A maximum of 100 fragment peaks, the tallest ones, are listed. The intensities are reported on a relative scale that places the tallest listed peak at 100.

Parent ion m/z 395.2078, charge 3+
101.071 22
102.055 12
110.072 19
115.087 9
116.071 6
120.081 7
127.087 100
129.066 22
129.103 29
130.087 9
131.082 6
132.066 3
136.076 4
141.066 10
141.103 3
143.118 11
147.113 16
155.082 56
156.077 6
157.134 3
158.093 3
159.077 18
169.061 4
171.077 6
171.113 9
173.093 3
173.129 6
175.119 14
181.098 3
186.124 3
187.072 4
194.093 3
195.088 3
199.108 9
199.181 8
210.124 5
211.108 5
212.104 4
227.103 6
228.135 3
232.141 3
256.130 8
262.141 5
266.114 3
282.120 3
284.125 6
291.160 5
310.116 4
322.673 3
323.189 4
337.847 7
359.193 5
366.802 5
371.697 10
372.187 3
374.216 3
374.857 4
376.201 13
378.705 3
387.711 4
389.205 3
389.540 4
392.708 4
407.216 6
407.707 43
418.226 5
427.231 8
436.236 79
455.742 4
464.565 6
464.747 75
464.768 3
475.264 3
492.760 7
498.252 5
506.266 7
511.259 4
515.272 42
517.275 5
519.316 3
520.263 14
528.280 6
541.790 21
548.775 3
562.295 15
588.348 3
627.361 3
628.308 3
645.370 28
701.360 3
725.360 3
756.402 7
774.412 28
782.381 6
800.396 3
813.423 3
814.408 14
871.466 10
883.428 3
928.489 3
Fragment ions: 147.113 = y1+ +K, 262.141 = y2+ +D, 475.264 = y4+ +RG, 588.348 = y5+ +I, 645.370 = y6+ +G, 323.189 = y6++, 774.412 = y7+ +Q(deam), 387.711 = y7++, 871.466 = y8+ +P, 436.236 = y8++, 928.489 = y9+ +G, 464.747 = y9++, 515.272 = y10++ +T, 376.201 = y11+++ +P, 155.082 = b2+ +GP, 256.130 = b3+ +T, 129.103 = y1-H2O+, 130.087 = y1-NH3+, 627.361 = y6-H2O+, 756.402 = y7-H2O+, 378.705 = y7-H2O++, 427.231 = y8-H2O++, 455.742 = y9-H2O++, 506.266 = y10-H2O++, 127.087 = a2+, 228.135 = a3+, 389.205 = p-H2O+++, 131.082 = int. TG-CO, 141.066 = int. TG-H2O, 143.118 = int. GI-CO, 159.077 = int. TG, 171.113 = int. GI, 181.098 = int. PT-H2O, 187.072 = int. Q(deam)G, 199.108 = int. PT, 227.103 = int. PQ(deam), 284.125 = int. GPQ(deam), 389.540 = p-H2O+++ isotope
Peptide call: GPTGPQ(deam)GIRGDK
Match probability: 0.99
Chemical formula: C49H82N16O18; Theoretical neutral mass: 1182.5993 Da; Error: +1.9 ppm; Share of listed intensity explained: 60%; Backbone bonds with an ion: 10 of 11; Neutral mass: 1182.602 Da; Stretches of unproven order: R9-G10

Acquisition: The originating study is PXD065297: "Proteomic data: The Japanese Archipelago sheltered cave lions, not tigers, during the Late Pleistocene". Modern bone powder (20 mg) incubated in 50 mM ammonium bicarbonate at 65 °C, BCA-quantified, 20 µg digested overnight with trypsin, C18 StageTip cleanup; nanoLC C18 15 cm column, 77-min gradient, Orbitrap DDA. The sample: organism: Panthera tigris; material: bone; setting: modern museum specimen; extract: ammonium bicarbonate extraction, trypsin digestion. Digested with trypsin. Which instrument and fragmentation? Orbitrap Exploris 480 and HCD.